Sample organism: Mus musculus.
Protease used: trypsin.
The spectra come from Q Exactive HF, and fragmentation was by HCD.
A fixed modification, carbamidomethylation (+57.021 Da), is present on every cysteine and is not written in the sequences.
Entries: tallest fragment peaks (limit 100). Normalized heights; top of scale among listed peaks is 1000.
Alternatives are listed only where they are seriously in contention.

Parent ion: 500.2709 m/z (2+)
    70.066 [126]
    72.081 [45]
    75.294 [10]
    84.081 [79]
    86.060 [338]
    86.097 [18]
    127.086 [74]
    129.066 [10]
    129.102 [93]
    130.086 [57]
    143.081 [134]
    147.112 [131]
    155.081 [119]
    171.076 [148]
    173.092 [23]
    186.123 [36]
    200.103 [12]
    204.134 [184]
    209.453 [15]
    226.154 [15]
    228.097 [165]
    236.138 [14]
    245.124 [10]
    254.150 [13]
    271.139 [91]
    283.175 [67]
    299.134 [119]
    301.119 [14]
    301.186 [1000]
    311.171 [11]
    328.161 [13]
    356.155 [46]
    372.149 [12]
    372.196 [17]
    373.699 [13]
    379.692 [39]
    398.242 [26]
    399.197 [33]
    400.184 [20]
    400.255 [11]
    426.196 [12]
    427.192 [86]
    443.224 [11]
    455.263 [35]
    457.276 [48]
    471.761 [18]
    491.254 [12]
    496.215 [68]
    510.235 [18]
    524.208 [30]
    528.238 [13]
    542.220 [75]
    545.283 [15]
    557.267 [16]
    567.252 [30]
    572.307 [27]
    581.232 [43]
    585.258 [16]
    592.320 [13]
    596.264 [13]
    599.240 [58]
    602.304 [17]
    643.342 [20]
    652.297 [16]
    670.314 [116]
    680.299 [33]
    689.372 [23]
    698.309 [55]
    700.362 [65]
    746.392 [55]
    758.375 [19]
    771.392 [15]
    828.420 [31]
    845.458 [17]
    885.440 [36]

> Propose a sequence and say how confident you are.
GPVGPHGPPGK 0.99

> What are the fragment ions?
| m/z | ion |
|---|---|
| 70.07 | immonium P |
| 72.08 | immonium V |
| 84.08 | immonium K-NH3 |
| 127.09 | a(2) |
| 129.10 | y(1)-H2O |
| 130.09 | y(1)-NH3 |
| 147.11 | y(1) |
| 155.08 | b(2) |
| 186.12 | y(2)-H2O |
| 204.13 | y(2) |
| 226.15 | a(3) |
| 236.14 | b(3)-H2O |
| 254.15 | b(3) |
| 283.18 | y(3)-H2O |
| 301.19 | y(3) |
| 311.17 | b(4) |
| 373.70 | y(8)++ |
| 398.24 | y(4) |
| 455.26 | y(5) |
| 471.76 | y(10)++ |
| 545.28 | b(6) |
| 592.32 | y(6) |
| 602.30 | b(7) |
| 689.37 | y(7) |
| 746.39 | y(8) |
| 845.46 | y(9) |

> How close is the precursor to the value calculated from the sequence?
The calculated m/z equals 500.2722; accordingly, the error equals -2.5 ppm.

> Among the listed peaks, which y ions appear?
y1, y2, y3, y4, y5, y6, y7, y8, y9 and y10.

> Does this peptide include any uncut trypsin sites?
No missed cleavages.